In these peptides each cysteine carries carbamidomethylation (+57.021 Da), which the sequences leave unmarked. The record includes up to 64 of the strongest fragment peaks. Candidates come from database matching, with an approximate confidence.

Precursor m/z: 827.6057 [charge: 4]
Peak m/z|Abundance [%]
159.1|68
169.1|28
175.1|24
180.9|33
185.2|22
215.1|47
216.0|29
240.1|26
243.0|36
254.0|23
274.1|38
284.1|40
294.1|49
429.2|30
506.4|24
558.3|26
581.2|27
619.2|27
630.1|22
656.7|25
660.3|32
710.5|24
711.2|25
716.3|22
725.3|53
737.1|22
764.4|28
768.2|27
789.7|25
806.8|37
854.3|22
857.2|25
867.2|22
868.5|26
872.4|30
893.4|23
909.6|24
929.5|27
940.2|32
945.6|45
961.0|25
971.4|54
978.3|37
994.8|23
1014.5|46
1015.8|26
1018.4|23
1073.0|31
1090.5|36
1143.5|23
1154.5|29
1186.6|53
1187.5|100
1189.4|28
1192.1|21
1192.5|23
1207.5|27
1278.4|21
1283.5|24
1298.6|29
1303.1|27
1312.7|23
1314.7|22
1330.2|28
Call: no peptide assigned

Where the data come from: Enzyme used for proteolysis: trypsin. The spectra were recorded with HCD fragmentation. The fragment scans are low resolution (about ±0.5 m/z).